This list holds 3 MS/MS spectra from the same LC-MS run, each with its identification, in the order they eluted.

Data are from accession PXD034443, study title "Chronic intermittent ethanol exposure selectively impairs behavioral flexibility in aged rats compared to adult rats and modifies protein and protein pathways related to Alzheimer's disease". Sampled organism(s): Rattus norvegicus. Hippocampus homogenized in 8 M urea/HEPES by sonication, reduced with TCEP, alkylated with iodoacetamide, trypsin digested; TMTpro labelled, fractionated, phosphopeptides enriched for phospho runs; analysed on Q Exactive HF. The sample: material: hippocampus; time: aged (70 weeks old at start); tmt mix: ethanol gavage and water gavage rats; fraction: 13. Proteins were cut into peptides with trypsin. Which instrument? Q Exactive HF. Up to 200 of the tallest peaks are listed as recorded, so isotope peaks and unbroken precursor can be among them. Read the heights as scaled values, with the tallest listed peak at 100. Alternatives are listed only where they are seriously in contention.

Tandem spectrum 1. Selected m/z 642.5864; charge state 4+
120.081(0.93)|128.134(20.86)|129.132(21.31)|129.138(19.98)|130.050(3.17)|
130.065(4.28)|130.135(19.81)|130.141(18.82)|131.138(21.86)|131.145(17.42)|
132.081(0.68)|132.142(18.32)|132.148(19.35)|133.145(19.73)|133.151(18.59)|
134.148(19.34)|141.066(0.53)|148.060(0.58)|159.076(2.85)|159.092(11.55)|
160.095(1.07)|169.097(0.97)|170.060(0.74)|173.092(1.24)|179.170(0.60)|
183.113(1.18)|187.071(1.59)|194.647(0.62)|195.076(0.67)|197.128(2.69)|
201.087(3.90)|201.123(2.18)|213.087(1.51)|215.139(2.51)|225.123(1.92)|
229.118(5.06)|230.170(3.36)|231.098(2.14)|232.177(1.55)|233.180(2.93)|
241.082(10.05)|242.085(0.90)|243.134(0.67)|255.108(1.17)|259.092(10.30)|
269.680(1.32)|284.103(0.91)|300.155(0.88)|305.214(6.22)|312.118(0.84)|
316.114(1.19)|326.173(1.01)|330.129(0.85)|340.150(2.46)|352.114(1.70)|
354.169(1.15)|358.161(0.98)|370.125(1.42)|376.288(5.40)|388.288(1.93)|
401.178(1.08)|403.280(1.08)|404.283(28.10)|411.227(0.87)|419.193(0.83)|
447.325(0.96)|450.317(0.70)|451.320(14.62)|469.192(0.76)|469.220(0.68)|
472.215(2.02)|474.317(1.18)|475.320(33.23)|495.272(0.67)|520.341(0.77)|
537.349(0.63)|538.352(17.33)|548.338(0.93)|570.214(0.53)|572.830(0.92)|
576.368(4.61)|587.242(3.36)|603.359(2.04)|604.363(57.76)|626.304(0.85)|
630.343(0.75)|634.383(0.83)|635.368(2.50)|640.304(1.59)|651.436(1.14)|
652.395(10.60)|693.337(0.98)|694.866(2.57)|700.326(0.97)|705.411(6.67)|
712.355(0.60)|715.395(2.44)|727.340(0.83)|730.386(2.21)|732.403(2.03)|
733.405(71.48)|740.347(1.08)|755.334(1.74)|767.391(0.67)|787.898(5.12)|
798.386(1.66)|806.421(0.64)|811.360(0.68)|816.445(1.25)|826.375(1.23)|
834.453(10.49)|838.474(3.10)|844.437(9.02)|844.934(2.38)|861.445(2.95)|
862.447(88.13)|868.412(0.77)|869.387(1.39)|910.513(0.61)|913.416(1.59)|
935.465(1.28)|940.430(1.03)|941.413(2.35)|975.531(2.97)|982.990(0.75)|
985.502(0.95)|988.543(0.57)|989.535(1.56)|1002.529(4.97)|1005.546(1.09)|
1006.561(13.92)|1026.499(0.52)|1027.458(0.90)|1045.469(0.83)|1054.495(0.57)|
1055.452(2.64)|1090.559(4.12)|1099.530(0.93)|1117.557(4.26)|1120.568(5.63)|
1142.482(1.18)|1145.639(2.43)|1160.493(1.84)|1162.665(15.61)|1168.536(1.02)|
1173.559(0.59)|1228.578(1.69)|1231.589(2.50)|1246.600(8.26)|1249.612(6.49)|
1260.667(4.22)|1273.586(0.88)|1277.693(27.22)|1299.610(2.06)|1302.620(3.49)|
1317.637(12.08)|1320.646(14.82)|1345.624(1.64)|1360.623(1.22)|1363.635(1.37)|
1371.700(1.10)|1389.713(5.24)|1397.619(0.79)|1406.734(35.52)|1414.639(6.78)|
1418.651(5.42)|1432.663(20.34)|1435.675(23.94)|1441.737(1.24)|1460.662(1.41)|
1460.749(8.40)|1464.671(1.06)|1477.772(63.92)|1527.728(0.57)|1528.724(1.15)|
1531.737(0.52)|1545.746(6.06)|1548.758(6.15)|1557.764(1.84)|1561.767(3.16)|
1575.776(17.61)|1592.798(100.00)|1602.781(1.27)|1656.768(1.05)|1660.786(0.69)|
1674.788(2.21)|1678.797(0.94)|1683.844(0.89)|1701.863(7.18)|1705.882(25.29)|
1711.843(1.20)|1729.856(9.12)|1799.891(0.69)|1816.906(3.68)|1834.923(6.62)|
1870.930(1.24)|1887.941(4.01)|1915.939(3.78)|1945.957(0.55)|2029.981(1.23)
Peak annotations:
451.320  y1
538.352  y2
269.680  y2²⁺
652.395  y3
838.474  y4
1006.561  y6
1162.665  y7
1277.693  y8
1406.734  y9
1477.772  y10
1592.798  y11
1705.882  y12
1834.923  y13
404.283  b1
475.320  b2
604.363  b3
733.405  b4
862.447  b5
975.531  b6
1090.559  b7
1561.767  b11
1729.856  b13
1915.939  b14
2029.981  b15
520.341  y2-H2O
634.383  y3-H2O
635.368  y3-NH3
411.227  y4-NH3²⁺
989.535  y6-NH3
495.272  y6-NH3²⁺
1145.639  y7-NH3
572.830  y7-H2O²⁺
1260.667  y8-NH3
630.343  y8-H2O²⁺
1389.713  y9-NH3
694.866  y9-H2O²⁺
1460.749  y10-NH3
730.386  y10-H2O²⁺
1575.776  y11-NH3
787.898  y11-H2O²⁺
1816.906  y13-H2O
1945.957  y14-H2O
715.395  b4-H2O
844.437  b5-H2O
1711.843  b13-H2O
376.288  a1
447.325  a2
576.368  a3
705.411  a4
834.453  a5
1701.863  a13
1887.941  a14
159.076  int DA-CO
169.097  int PA
173.092  int AE-CO
187.071  int DA
201.087  int AE
201.123  int LD-CO
215.139  int EL-CO
225.123  int EL-H2O
229.118  int LD
231.098  int EE-CO
241.082  int EE-H2O
243.134  int EL
259.092  int EE
300.155  int LDA
312.118  int AEE-H2O
316.114  int DAE
330.129  int AEE
340.150  int ELD-H2O
358.161  int ELD
401.178  int EDR
469.220  int PAWN
472.215  int AEDR
159.092  Imm-W
305.214  whole tag
128.134  tag reporter
129.132  tag reporter
129.138  tag reporter
130.135  tag reporter
130.141  tag reporter
131.138  tag reporter
131.145  tag reporter
132.142  tag reporter
132.148  tag reporter
133.145  tag reporter
133.151  tag reporter
134.148  tag reporter
160.095  Imm-W 13C
242.085  int EE-H2O 13C
Proposed peptide: (tmtpro)-VAEEELDAEDRPAWNSK(tmtpro)
Reliability: very strong
Elemental formula: C99[13C]14H177N25[15N]4O38; Precursor error: +0.2 ppm; From protein: Sodium-dependent neutral amino acid transporter SLC6A17 (Slc6a17, P31662); Protein's organism: Rattus norvegicus; Observed mass: 2566.316 Da

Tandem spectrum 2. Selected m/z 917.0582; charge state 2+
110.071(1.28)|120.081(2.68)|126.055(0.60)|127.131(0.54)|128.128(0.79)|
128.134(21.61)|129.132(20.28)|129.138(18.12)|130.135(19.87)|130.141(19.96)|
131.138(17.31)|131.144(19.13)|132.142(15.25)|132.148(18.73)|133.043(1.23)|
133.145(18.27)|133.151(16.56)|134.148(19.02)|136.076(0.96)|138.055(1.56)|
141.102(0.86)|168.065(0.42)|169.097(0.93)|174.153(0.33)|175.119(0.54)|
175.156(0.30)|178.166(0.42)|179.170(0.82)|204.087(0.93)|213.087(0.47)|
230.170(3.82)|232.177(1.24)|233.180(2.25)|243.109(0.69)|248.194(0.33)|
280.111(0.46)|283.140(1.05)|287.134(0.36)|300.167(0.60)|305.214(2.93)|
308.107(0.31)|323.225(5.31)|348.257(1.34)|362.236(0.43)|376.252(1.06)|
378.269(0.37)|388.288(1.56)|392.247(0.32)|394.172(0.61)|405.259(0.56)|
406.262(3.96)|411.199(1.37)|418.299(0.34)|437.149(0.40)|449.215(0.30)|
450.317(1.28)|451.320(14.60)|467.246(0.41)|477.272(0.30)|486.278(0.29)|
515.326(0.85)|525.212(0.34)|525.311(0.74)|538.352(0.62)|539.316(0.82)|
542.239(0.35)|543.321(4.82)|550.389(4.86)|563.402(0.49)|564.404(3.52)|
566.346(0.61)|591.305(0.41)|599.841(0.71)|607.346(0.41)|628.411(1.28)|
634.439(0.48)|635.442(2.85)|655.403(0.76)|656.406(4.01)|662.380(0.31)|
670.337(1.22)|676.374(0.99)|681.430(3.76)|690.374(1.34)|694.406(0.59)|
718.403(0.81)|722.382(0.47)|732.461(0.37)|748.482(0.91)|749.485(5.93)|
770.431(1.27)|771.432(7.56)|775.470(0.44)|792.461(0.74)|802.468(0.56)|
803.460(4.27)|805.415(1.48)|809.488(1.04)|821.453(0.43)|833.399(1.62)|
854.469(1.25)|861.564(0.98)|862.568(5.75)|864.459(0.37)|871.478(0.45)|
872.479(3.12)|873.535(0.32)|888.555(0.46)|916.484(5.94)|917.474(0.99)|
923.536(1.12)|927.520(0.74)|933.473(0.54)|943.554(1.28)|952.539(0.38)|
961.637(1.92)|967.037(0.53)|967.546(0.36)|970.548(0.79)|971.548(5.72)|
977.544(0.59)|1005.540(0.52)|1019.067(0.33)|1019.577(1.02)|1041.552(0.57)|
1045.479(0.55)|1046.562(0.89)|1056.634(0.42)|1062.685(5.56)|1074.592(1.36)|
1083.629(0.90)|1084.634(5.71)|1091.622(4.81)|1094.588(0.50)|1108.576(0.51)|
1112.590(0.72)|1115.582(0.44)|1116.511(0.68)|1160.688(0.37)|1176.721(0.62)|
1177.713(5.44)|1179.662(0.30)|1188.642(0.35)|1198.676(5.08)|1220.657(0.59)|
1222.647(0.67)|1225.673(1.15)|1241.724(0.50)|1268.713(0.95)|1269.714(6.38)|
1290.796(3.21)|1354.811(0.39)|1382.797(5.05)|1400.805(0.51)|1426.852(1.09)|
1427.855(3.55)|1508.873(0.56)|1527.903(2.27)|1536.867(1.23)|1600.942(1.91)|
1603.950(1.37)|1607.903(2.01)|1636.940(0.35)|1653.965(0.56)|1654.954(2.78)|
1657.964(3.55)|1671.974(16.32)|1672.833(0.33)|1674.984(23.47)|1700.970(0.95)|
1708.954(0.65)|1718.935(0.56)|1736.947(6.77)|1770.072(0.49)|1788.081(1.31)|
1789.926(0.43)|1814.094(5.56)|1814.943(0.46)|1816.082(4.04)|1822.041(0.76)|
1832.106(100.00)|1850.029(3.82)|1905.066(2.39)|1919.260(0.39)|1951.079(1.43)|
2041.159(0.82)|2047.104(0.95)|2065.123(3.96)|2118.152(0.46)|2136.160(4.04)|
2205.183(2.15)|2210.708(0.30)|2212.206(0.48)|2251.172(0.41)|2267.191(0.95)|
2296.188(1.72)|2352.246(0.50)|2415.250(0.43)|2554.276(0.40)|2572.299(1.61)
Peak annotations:
451.320  y1
564.404  y2
635.442  y3
749.485  y4
862.568  y5
961.637  y6
1062.685  y7
1177.713  y8
1290.796  y9
1427.855  y10
406.262  b1
543.321  b2
656.406  b3
771.432  b4
872.479  b5
971.548  b6
486.278  b6²⁺
1084.634  b7
1198.676  b8
599.841  b8²⁺
1269.714  b9
1382.797  b10
732.461  y4-NH3
1160.688  y8-NH3
525.311  b2-H2O
854.469  b5-H2O
477.272  b6-H2O²⁺
378.269  a1
515.326  a2
628.411  a3
943.554  a6
1056.634  a7
1241.724  a9
1354.811  a10
110.071  Imm-H
305.214  whole tag
127.131  tag reporter
128.128  tag reporter
128.134  tag reporter
129.132  tag reporter
129.138  tag reporter
130.135  tag reporter
130.141  tag reporter
131.138  tag reporter
131.144  tag reporter
132.142  tag reporter
132.148  tag reporter
133.145  tag reporter
133.151  tag reporter
134.148  tag reporter
Proposed peptide: (tmtpro)-THIDTVINALK(tmtpro)
Reliability: very strong
Elemental formula: C70[13C]14H143N17[15N]4O23; Precursor error: +0.1 ppm; From protein: AP-2 complex subunit alpha (Ap2a1, A0A8I6A4J2); Protein's organism: Rattus norvegicus; Observed mass: 1832.102 Da

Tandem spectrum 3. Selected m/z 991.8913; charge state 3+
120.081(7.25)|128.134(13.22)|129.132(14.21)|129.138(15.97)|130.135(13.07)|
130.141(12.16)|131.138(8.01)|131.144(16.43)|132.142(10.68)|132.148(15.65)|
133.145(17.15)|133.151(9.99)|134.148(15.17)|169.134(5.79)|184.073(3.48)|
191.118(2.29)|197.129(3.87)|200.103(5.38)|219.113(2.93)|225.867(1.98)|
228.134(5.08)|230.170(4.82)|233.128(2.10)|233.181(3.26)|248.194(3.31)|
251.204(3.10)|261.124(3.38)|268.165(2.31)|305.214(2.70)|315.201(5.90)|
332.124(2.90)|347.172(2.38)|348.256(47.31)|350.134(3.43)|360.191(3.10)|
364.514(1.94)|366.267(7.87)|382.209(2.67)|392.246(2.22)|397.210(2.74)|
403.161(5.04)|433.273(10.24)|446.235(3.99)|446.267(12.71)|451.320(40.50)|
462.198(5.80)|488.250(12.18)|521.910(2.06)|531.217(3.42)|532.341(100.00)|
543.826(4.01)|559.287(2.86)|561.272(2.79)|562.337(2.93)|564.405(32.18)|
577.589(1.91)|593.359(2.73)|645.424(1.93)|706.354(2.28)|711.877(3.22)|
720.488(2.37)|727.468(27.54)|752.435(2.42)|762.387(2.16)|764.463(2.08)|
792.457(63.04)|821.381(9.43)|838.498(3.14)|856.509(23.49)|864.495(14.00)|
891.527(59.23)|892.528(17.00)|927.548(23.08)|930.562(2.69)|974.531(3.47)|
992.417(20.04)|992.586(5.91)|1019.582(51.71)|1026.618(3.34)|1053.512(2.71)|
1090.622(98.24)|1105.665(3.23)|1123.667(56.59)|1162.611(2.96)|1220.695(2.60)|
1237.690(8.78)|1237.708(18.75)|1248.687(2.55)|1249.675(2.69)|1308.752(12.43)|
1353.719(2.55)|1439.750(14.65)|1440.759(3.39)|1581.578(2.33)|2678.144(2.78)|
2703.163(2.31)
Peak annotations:
451.320  y1
564.405  y2
727.468  y3
856.509  y4
927.548  y5
1026.618  y6
1123.667  y7
562.337  y7²⁺
1237.708  y8
1308.752  y9
433.273  b2
532.341  b3
792.457  b5
891.527  b6
1019.582  b7
1090.622  b8
1237.690  b9
1439.750  b11
838.498  y4-H2O
1105.665  y7-H2O
1220.695  y8-NH3
764.463  a5
169.134  int VP-CO
191.118  int AF-CO
197.129  int VP
200.103  int QA
219.113  int AF
228.134  int VQ
233.128  int PY-CO
261.124  int PY
268.165  int AVP
332.124  int FDS-H2O
347.172  int QAF
350.134  int FDS
360.191  int VPY
382.209  int ANPV
397.210  int PVAE
462.198  int QAFD
488.250  int PYVQ
559.287  int PYVQA
706.354  int PYVQAF
120.081  Imm-F
305.214  whole tag
128.134  tag reporter
129.132  tag reporter
129.138  tag reporter
130.135  tag reporter
130.141  tag reporter
131.138  tag reporter
131.144  tag reporter
132.142  tag reporter
132.148  tag reporter
133.145  tag reporter
133.151  tag reporter
134.148  tag reporter
892.528  b6 13C
1440.759  b11 13C
Proposed peptide: (tmtpro)-GAVPYVQAFDSLLANPVAEYLK(tmtpro)
Reliability: very strong
Elemental formula: C127[13C]14H219N27[15N]4O38; Precursor error: +0.4 ppm; From protein: Adenylyl cyclase-associated protein 1 (Cap1, Q08163); Protein's organism: Rattus norvegicus; Observed mass: 2972.652 Da